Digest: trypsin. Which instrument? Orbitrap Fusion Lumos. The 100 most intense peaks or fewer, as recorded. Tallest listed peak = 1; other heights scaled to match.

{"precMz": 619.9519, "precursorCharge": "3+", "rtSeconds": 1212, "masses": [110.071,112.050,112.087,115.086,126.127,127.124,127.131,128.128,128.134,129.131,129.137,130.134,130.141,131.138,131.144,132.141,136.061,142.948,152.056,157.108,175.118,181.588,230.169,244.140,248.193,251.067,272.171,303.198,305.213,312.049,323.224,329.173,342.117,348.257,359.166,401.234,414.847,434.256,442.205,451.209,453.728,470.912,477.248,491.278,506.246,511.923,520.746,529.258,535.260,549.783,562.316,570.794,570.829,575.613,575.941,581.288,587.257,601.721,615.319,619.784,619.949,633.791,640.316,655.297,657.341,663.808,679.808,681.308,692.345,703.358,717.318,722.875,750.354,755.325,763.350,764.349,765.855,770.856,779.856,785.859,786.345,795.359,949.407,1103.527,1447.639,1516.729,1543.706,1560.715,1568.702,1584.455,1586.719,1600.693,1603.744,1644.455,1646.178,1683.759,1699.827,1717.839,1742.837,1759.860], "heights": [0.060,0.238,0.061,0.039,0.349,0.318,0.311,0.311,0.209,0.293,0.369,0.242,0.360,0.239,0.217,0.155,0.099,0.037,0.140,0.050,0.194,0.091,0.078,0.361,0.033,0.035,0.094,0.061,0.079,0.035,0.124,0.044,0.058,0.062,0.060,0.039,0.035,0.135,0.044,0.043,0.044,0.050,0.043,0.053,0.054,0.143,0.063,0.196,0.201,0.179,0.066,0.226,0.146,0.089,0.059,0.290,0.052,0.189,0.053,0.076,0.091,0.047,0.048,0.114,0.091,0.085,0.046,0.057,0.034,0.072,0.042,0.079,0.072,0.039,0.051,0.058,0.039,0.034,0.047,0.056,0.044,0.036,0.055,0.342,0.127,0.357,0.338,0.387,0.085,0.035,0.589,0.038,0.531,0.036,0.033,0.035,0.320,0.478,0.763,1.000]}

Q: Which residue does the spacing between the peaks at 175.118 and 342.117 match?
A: For a gap of 166.999, the match is serine (S) with phosphorylation, with residue mass 166.998.

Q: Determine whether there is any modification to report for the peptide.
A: Yes, namely a TMTpro tag on the N-terminus and phosphorylation on S12.

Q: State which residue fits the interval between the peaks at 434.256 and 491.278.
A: The peaks are 57.022 apart, matching glycine (G) with residue mass 57.021.

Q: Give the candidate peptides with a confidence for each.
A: (tmtpro)-EGPDREDAARDS(ph)R
Confidence: near certain

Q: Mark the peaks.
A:
| m/z | ion |
|---|---|
| 175.118 | y1 |
| 342.117 | y2 |
| 755.325 | y6 |
| 434.256 | b1 |
| 491.278 | b2 |
| 703.358 | b4 |
| 1103.527 | b7 |
| 1516.729 | b11 |
| 157.108 | y1-H2O |
| 244.140 | y2-H3PO4 |
| 359.166 | y3-H3PO4 |
| 657.341 | y6-H3PO4 |
| 329.173 | y6-H3PO4^2 |
| 451.209 | y8-H3PO4^2 |
| 529.258 | y9-H3PO4^2 |
| 663.808 | y12-H3PO4^2 |
| 692.345 | b10-H2O^2 |
| 750.354 | b11-NH3^2 |
| 619.949 | parent^3 |
| 112.087 | R-NH3 immonium |
| 305.213 | cleaved tag |
| 126.127 | reporter ion |
| 127.124 | reporter ion |
| 127.131 | reporter ion |
| 128.128 | reporter ion |
| 128.134 | reporter ion |
| 129.131 | reporter ion |
| 129.137 | reporter ion |
| 130.134 | reporter ion |
| 130.141 | reporter ion |
| 131.138 | reporter ion |
| 131.144 | reporter ion |
| 132.141 | reporter ion |

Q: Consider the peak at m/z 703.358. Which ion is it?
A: The peak at m/z 703.358 belongs to b4, i.e. the first 4 residues (EGPD), charge 1+.

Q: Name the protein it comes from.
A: Rho GTPase-activating protein 31 (Arhgap31, A6X8Z5), residues 789 to 801.

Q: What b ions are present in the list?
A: b1, b2, b4, b7 and b11.